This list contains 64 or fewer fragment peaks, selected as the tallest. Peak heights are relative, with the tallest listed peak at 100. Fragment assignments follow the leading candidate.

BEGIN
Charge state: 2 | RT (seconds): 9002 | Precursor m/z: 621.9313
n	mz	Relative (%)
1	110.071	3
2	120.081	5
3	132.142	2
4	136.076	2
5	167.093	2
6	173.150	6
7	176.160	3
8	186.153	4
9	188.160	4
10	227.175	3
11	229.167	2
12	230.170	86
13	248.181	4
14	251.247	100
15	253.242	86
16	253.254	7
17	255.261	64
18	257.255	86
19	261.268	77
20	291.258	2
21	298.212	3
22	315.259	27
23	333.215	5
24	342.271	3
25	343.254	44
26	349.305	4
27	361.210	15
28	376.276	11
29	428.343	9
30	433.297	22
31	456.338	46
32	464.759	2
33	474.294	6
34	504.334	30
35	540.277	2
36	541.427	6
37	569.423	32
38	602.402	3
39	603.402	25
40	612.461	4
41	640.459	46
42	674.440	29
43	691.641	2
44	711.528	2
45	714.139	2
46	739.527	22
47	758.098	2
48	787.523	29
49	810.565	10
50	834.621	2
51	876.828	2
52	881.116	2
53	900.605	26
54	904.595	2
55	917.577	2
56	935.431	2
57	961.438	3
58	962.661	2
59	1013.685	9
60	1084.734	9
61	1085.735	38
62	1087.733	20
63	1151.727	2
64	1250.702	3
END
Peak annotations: y1 at 376.28 | y2 at 433.30 | y3 at 504.33 | y4 at 603.40 | y5 at 674.44 | y6 at 787.52 | y7 at 900.61 | b1 at 343.25 | b2 at 456.34 | b3 at 569.42 | b4 at 640.46 | b5 at 739.53 | b6 at 810.57 | a1 at 315.26 | a2 at 428.34 | a3 at 541.43 | a4 at 612.46 | a5 at 711.53 | internal LLA at 298.21 | tag ion at 230.17
Sequence: (tmt)-LLLAVAGK(tmt)
Est. probability: 0.99
Bond coverage: 7 of 7; From protein: Prostaglandin-H2 D-isomerase / glutathione transferase (MGAL_10B007051, A0A8B6CQI6); Residues: 20-27; Organism: Mytilus galloprovincialis; Observed mass: 1241.848 Da; Order taken from the database: none

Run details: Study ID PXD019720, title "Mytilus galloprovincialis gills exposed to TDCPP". The sample analysed here came from Mytilus galloprovincialis. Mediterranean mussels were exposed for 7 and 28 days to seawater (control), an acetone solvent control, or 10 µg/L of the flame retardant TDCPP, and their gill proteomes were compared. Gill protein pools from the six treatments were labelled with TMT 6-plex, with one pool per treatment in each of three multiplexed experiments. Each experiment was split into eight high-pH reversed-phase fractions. Conditions of this sample: run type: fraction series; material: gills; mixed conditions: control, solvent control (acetone) and TDCPP 10 µg/L at 7 and 28 days; extract: high pH reversed-phase peptide fraction; fraction: fraction 8. The digestion used trypsin. Analysis was carried out on LTQ Orbitrap Elite.